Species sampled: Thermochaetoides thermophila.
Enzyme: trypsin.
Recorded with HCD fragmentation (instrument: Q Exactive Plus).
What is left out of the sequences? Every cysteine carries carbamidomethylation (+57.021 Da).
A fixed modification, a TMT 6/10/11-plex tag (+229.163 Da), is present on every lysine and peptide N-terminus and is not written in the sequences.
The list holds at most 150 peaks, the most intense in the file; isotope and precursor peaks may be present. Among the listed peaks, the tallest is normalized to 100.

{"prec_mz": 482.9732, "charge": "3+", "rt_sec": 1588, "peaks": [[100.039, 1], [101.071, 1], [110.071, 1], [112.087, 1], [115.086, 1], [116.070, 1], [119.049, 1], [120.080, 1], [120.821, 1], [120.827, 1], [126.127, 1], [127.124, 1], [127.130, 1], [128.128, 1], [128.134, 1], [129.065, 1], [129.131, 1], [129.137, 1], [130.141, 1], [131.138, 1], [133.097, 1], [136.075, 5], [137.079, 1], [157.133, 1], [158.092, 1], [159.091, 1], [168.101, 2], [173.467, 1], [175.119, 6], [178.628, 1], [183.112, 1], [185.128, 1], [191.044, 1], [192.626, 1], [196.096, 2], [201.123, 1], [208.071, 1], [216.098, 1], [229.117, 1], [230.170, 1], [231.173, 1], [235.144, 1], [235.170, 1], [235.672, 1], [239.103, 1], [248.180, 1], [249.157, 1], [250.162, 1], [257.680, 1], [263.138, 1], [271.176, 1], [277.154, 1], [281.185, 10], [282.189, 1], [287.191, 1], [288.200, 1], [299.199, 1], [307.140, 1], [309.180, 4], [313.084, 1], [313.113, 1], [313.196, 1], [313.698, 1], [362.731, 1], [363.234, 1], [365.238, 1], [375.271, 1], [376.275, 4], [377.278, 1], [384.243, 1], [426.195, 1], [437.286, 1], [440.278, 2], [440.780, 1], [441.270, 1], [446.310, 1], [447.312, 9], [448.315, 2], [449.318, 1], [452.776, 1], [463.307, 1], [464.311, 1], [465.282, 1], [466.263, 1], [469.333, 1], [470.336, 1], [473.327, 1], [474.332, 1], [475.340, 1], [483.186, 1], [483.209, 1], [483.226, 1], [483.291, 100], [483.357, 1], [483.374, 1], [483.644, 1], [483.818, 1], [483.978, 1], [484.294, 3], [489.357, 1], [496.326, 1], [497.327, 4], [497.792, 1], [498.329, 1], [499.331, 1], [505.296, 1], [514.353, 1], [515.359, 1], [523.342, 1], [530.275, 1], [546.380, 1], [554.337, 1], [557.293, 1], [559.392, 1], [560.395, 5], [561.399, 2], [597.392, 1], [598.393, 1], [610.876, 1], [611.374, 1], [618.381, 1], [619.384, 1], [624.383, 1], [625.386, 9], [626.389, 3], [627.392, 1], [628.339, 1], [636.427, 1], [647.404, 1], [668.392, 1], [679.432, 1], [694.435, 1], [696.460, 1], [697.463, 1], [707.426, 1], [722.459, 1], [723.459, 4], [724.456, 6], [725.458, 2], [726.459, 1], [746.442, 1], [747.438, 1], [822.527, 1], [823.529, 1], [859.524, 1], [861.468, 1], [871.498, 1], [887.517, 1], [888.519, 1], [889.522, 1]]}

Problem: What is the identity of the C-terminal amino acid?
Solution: Residue: lysine (K).

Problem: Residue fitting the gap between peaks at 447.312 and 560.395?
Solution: That is a gap of 113.083, so it matches leucine or isoleucine (L/I) (residue mass 113.084).

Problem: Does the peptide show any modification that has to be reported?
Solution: No.

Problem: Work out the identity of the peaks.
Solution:
m/z 101.071: immonium Q
m/z 126.127: reporter
m/z 127.124: reporter
m/z 127.130: reporter
m/z 128.128: reporter
m/z 128.134: reporter
m/z 129.131: reporter
m/z 129.137: reporter
m/z 130.141: reporter
m/z 131.138: reporter
m/z 136.075: immonium Y
m/z 137.079: immonium Y isotope
m/z 157.133: internal LA-CO
m/z 185.128: internal LA
m/z 230.170: intact tag
m/z 231.173: intact tag isotope
m/z 235.144: internal VY-CO
m/z 249.157: internal YL-CO
m/z 250.162: internal YL-CO isotope
m/z 263.138: internal VY
m/z 277.154: internal YL
m/z 287.191: b1
m/z 376.275: y1
m/z 377.278: y1 isotope
m/z 384.243: b2
m/z 447.312: y2
m/z 448.315: y2 isotope
m/z 449.318: y2 2nd isotope
m/z 469.333: a3
m/z 470.336: a3 isotope
m/z 497.327: b3
m/z 498.329: b3 isotope
m/z 499.331: b3 2nd isotope
m/z 560.395: y3
m/z 561.399: y3 isotope
m/z 597.392: a4
m/z 598.393: a4 isotope
m/z 625.386: b4
m/z 626.389: b4 isotope
m/z 627.392: b4 2nd isotope
m/z 696.460: a5
m/z 697.463: a5 isotope
m/z 707.426: b5-NH3
m/z 723.459: y4
m/z 724.456: b5
m/z 725.458: b5 isotope
m/z 726.459: b5 2nd isotope
m/z 822.527: y5
m/z 823.529: y5 isotope
m/z 859.524: a6
m/z 887.517: b6
m/z 888.519: b6 isotope
m/z 889.522: b6 2nd isotope

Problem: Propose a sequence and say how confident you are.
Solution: GPIQVYLAK [almost certain, 99%]

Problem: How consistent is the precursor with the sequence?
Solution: Against the calculated m/z of 482.9743, the error is -2.4 ppm.

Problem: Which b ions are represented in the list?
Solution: b1, b2, b3, b4, b5 and b6.

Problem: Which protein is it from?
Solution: lytic cellulose monooxygenase (C4-dehydrogenating) (CTHT_0000930, G0RYX6, Chaetomium thermophilum), residues 101 to 109; it is shared, with other genes numbering 1.

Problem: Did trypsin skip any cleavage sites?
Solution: Missed sites: 0.